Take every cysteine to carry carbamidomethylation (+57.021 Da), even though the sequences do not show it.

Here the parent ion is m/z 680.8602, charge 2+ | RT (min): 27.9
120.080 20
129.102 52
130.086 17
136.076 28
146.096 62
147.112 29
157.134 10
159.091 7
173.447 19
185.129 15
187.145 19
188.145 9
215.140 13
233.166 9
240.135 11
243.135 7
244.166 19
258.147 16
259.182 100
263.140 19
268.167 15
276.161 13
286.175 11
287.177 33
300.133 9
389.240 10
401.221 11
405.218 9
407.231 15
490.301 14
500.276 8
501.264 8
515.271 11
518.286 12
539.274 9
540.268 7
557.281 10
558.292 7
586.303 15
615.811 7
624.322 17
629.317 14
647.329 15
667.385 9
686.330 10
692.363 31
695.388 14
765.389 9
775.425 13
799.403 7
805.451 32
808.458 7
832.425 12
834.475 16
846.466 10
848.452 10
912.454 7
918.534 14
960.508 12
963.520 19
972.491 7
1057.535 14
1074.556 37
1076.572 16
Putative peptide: [+26.0157]-IFNNAKEELEK (medium, 80%); alternatively another sequence or form (very low, 20%)
Precursor neutral mass: 1359.706 Da
Ion assignments:
120.080 20 imm(F)
129.102 52 y1-18
130.086 17 y1-17
136.076 28 ?
146.096 62 ?
147.112 29 y1
157.134 10 ?
159.091 7 ?
173.447 19 ?
185.129 15 ?
187.145 19 ?
188.145 9 ?
215.140 13 ?
233.166 9 ?
240.135 11 ?
243.135 7 ?
244.166 19 ?
258.147 16 y2-18
259.182 100 a2
263.140 19 ?
268.167 15 ?
276.161 13 y2
286.175 11 ?
287.177 33 b2
300.133 9 int(NNA)
389.240 10 y3
401.221 11 b3
405.218 9 ?
407.231 15 ?
490.301 14 ?
500.276 8 y4-18
501.264 8 y4-17
515.271 11 b4
518.286 12 y4
539.274 9 ?
540.268 7 ?
557.281 10 ?
558.292 7 ?
586.303 15 b5
615.811 7 ?
624.322 17 ?
629.317 14 y5-18
647.329 15 y5
667.385 9 ?
686.330 10 ?
692.363 31 ?
695.388 14 ?
765.389 9 ?
775.425 13 y6
799.403 7 ?
805.451 32 ?
808.458 7 ?
832.425 12 ?
834.475 16 ?
846.466 10 y7
848.452 10 ?
912.454 7 ?
918.534 14 ?
960.508 12 y8
963.520 19 ?
972.491 7 b8
1057.535 14 y9-17
1074.556 37 y9
1076.572 16 ?

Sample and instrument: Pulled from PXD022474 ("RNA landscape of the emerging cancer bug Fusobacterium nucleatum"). Sample organism: Fusobacterium nucleatum subsp. nucleatum ATCC 23726. The sample: strain: ATCC 23726. Protease used: trypsin. Fragmentation was carried out by HCD, with Orbitrap Fusion as the instrument.